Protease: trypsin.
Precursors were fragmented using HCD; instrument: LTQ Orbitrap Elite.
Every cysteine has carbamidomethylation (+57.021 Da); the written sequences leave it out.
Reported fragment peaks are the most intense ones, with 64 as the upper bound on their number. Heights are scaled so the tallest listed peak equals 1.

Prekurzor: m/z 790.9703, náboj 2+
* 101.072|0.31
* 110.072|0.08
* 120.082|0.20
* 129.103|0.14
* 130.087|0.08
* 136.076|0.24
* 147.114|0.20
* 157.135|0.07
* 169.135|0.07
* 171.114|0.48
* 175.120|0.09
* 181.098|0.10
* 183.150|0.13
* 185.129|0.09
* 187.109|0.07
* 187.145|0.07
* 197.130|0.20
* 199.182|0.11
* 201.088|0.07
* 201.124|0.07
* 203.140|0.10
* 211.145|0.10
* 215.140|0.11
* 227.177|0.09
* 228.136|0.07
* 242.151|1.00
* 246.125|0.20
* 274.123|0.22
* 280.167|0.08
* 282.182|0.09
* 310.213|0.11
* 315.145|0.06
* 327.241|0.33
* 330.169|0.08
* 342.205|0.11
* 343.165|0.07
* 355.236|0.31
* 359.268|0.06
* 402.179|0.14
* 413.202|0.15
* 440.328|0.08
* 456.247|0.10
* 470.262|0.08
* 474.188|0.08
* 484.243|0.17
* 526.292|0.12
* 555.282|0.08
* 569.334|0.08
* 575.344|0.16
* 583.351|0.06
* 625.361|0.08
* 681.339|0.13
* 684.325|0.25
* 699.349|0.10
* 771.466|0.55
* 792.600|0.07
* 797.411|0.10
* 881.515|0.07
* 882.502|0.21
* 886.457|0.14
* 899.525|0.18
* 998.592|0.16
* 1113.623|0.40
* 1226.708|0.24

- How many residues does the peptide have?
  Its length is 15 residues.

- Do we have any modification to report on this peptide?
  Negative.

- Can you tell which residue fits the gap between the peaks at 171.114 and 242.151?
  Here the gap is 71.037, a match for alanine (A) with its residue mass of 71.037.

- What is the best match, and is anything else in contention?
  LGALLDVQPVSEIVK, very high

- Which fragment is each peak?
  147.114 (y(1)), 359.268 (y(3)), 575.344 (y(5)), 771.466 (y(7)), 899.525 (y(8)), 998.592 (y(9)), 1113.623 (y(10)), 1226.708 (y(11)), 171.114 (b(2)), 242.151 (b(3)), 355.236 (b(4)), 583.351 (b(6)), 129.103 (y(1)-H2O), 130.087 (y(1)-NH3), 881.515 (y(8)-H2O), 882.502 (y(8)-NH3), 327.241 (a(4)), 157.135 (int(AL-CO)), 169.135 (int(PV-CO)), 185.129 (int(AL)), 187.109 (int(VS)), 197.130 (int(PV)), 199.182 (int(LL-CO)), 227.177 (int(LL)), 228.136 (int(VQ)), 330.169 (int(SEI)), 342.205 (int(LLD)), 343.165 (int(DVQ)), 413.202 (int(PVSE)), 456.247 (int(LDVQ)), 526.292 (int(PVSEI)), 625.361 (int(PVSEIV)), 101.072 (immonium Q)

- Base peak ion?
  Ion b(3) is the peak at m/z 242.151: the first 3 residues (LGA), charge 1+.

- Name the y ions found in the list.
  y1, y3, y5, y7, y8, y9, y10 and y11.

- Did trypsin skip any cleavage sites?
  None present.